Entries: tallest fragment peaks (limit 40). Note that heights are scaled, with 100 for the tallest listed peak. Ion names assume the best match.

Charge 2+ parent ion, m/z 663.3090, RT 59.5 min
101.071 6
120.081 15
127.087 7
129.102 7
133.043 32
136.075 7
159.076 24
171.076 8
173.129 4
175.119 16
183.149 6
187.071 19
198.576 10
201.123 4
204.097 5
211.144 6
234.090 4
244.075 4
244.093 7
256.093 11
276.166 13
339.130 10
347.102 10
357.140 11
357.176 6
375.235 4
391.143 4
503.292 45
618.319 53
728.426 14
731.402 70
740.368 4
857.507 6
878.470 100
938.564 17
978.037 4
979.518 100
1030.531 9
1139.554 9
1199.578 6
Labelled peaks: {"175.12": "y1 +R", "276.17": "y2 +T", "375.24": "y3 +V", "503.29": "y4 +Q", "618.32": "y5 +D", "731.40": "y6 +L", "878.47": "y7 +F", "979.52": "y8 +T", "1139.55": "y9 +C(cam)", "187.07": "b2 +DA", "347.10": "b3 +C(cam)", "159.08": "a2", "173.13": "internal VT-CO", "201.12": "internal VT", "244.09": "internal DQ", "357.18": "internal LDQ", "101.07": "imm Q", "120.08": "imm F", "133.04": "imm C(cam)"}
Proposed peptide: DAC(cam)TFLDQVTR
Est. probability: 99%
Other candidates: none
Modifications: carbamidomethylation on C3
Formula: C55H88N16O20S
Theoretical neutral mass: 1324.6082 Da
Precursor mass error: -3.5 ppm
Backbone bonds with an ion: 9 of 10
Protein match: Proteasome activator PA28-gamma (PA28-gamma, C1LZ83)
Protein positions: 167-177
Organism: Schistosoma mansoni
Measured neutral mass: 1324.603 Da

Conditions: The sample material stems from Schistosoma mansoni. Conditions of this sample: material: esophageal fragment of adult worm; time: adult, 45 days after mouse infection. The proteins underwent trypsin digestion. The instrument in this experiment was Q Exactive HF.